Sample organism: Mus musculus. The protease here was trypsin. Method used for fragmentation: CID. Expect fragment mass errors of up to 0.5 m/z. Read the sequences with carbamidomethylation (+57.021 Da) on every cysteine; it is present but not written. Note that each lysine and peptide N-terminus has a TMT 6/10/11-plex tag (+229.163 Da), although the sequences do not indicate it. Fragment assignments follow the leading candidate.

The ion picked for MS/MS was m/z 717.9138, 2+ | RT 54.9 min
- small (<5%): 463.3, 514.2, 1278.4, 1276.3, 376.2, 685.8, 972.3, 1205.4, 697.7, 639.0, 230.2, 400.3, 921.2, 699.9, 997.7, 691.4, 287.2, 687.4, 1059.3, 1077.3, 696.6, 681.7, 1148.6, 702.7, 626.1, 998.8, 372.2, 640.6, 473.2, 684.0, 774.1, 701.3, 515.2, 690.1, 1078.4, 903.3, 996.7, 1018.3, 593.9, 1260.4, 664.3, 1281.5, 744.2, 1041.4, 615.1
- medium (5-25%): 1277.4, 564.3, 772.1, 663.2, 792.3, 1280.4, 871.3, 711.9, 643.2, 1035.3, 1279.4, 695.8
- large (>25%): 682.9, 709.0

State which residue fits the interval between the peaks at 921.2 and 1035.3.
The gap comes to 114.1. The residue that fits is asparagine (N), residue mass 114.0.

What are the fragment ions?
{"376.2": "y1", "463.3": "y2", "564.3": "y3", "663.2": "y4", "792.3": "y5", "921.2": "y6", "1035.3": "y7", "287.2": "b1", "400.3": "b2", "514.2": "b3", "643.2": "b4", "772.1": "b5", "871.3": "b6", "972.3": "b7", "1059.3": "b8", "709.0": "prec-H2O(2+)", "515.2": "b3 isotope", "664.3": "y4 isotope"}

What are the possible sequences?
* GLNEEVTSK [confident, 99%]